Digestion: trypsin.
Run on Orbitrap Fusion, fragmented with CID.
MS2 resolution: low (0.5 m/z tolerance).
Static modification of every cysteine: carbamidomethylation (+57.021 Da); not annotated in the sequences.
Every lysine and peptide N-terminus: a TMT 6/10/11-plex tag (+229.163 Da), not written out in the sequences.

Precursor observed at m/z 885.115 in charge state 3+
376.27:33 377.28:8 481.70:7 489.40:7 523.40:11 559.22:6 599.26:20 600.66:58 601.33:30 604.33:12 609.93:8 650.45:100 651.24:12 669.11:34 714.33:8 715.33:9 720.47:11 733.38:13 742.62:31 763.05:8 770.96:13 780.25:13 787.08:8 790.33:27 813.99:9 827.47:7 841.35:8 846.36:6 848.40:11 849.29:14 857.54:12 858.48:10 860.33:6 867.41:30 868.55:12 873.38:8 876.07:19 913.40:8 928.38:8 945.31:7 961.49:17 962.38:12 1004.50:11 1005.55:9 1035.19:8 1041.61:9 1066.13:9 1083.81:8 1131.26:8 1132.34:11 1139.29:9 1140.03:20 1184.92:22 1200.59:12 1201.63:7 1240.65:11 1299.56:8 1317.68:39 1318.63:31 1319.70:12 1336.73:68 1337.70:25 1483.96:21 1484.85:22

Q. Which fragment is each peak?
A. y(1) at 376.27, y(1) 13C at 377.28, y(6)++ at 481.70, y(2) at 489.40, b(7)++ at 559.22, y(3) at 604.33, b(8)++ at 609.93, b(9)-H2O++ at 650.45, y(9)++ at 669.11, y(4)-H2O at 715.33, y(4) at 733.38, y(6) at 961.49, y(6) 13C at 962.38, b(6) at 1004.50, b(6) 13C at 1005.55, y(17)++ at 1131.26, b(17)++ at 1140.03, b(8)-H2O at 1200.59, b(8)-H2O 13C at 1201.63, b(9) at 1317.68, b(9) 13C at 1318.63, y(9) at 1336.73, y(9) 13C at 1337.70

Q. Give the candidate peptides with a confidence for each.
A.
  YDEYGFLTVPDYEVEDLK (0.99)

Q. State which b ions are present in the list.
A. b6, b7, b8, b9 and b17.